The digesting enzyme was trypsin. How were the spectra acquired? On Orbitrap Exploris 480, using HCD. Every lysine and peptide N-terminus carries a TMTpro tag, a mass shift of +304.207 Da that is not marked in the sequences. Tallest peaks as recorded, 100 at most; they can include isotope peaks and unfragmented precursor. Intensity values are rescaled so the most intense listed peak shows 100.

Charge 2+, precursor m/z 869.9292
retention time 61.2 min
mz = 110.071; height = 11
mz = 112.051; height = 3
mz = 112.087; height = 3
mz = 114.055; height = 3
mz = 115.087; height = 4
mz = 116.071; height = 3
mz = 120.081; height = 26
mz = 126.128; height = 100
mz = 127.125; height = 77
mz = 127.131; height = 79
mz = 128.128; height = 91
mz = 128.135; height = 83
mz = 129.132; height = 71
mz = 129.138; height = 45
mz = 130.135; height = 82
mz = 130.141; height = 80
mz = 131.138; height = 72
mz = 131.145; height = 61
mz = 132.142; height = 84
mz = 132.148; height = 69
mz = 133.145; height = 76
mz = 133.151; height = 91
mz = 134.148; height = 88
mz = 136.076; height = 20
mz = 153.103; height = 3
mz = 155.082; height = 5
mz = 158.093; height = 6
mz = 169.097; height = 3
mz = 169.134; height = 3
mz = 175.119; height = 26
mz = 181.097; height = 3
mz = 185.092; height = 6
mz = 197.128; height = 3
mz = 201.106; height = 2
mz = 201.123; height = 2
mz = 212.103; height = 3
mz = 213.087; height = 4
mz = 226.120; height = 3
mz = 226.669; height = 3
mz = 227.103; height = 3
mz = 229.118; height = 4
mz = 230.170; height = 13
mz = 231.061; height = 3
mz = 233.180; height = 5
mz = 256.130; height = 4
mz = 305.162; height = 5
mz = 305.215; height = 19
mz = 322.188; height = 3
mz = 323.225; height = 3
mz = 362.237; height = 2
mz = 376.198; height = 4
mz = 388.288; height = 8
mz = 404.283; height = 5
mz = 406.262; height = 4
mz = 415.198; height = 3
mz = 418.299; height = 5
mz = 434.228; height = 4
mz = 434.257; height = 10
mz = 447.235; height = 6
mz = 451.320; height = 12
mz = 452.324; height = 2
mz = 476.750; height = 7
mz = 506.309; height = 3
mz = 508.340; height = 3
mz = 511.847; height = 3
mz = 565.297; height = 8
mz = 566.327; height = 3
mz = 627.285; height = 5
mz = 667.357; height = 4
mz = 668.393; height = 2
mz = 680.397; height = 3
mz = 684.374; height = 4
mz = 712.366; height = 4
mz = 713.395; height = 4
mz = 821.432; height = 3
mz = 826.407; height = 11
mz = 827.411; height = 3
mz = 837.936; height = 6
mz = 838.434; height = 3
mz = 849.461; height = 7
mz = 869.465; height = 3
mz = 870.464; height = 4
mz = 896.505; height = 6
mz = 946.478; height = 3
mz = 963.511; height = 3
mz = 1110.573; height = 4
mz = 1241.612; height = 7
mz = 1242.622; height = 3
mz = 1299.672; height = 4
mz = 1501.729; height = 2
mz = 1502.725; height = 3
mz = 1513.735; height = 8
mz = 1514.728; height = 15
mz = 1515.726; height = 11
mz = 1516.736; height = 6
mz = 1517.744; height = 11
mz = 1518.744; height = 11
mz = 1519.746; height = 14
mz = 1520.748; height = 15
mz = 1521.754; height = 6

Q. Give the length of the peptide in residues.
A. The peptide has 11 residues.

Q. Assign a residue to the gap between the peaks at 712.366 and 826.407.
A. The two peaks differ by 114.041; this matches asparagine (N), residue mass 114.043.

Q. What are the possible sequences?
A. EMFNPM[Oxidation]YALFR
Reliability: 0.99
Runners-up: n/a

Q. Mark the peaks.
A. Imm-R-NH3 at 112.087; Imm-F at 120.081; reporter at 126.128; reporter at 127.125; reporter at 127.131; reporter at 128.128; reporter at 128.135; reporter at 129.132; reporter at 129.138; reporter at 130.135; reporter at 130.141; reporter at 131.138; reporter at 131.145; reporter at 132.142; reporter at 132.148; reporter at 133.145; reporter at 133.151; reporter at 134.148; Imm-Y at 136.076; y1-NH3 at 158.093; y1 at 175.119; y2-NH3 at 305.162; intact tag at 305.215; y2 at 322.188; a1 at 406.262; b1 at 434.257; y4 at 506.309; b2 at 565.297; a3 at 684.374; b3 at 712.366; b4 at 826.407; b4 M+1 at 827.411; parent-CH4SO++ at 837.936; parent-CH4SO++ M+1 at 838.434; y7-CH4SO at 849.461; y8-CH4SO at 963.511; y9-CH4SO at 1110.573; y10-CH4SO at 1241.612; y10-CH4SO M+1 at 1242.622